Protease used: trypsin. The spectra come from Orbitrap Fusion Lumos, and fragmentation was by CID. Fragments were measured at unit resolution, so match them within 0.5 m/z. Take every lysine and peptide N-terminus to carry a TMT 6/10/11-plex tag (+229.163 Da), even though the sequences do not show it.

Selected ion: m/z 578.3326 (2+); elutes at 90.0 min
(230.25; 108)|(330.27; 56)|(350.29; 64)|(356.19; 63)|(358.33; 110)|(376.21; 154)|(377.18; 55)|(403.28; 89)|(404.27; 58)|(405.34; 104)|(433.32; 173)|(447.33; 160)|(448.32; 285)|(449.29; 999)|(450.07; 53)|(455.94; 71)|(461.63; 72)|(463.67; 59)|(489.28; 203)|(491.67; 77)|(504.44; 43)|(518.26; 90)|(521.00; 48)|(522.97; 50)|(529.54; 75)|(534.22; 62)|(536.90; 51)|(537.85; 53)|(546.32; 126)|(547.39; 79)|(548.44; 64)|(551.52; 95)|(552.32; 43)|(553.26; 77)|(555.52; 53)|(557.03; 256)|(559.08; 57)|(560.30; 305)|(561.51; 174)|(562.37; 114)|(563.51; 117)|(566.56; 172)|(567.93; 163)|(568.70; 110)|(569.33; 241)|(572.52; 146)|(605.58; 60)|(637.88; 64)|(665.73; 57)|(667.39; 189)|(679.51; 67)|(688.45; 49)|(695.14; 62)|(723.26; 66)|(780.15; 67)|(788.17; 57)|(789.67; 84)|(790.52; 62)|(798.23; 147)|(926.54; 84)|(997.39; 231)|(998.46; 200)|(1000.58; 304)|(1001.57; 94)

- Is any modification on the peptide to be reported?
  No.

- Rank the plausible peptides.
  1) GAMSFGK (85%)

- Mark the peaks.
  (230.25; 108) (?)|(330.27; 56) (a2)|(350.29; 64) (?)|(356.19; 63) (?)|(358.33; 110) (b2 or y1-H2O)|(376.21; 154) (y1)|(377.18; 55) (y1+i)|(403.28; 89) (?)|(404.27; 58) (?)|(405.34; 104) (?)|(433.32; 173) (y2)|(447.33; 160) (?)|(448.32; 285) (?)|(449.29; 999) (?)|(450.07; 53) (?)|(455.94; 71) (?)|(461.63; 72) (?)|(463.67; 59) (?)|(489.28; 203) (b3)|(491.67; 77) (?)|(504.44; 43) (?)|(518.26; 90) (?)|(521.00; 48) (?)|(522.97; 50) (?)|(529.54; 75) (?)|(534.22; 62) (?)|(536.90; 51) (?)|(537.85; 53) (?)|(546.32; 126) (?)|(547.39; 79) (?)|(548.44; 64) (?)|(551.52; 95) (?)|(552.32; 43) (?)|(553.26; 77) (?)|(555.52; 53) (?)|(557.03; 256) (?)|(559.08; 57) (?)|(560.30; 305) (?)|(561.51; 174) (?)|(562.37; 114) (?)|(563.51; 117) (?)|(566.56; 172) (?)|(567.93; 163) (?)|(568.70; 110) (?)|(569.33; 241) (parent-H2O^2)|(572.52; 146) (?)|(605.58; 60) (?)|(637.88; 64) (?)|(665.73; 57) (?)|(667.39; 189) (y4)|(679.51; 67) (?)|(688.45; 49) (?)|(695.14; 62) (?)|(723.26; 66) (b5)|(780.15; 67) (?)|(788.17; 57) (?)|(789.67; 84) (?)|(790.52; 62) (?)|(798.23; 147) (?)|(926.54; 84) (?)|(997.39; 231) (?)|(998.46; 200) (?)|(1000.58; 304) (?)|(1001.57; 94) (?)

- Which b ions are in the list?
  b3 and b5.

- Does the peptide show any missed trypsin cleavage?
  There are none.

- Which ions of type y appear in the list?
  y1, y2 and y4.

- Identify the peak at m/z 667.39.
  What appears at m/z 667.39 is y4, namely the last 4 residues (SFGK), charge 1+.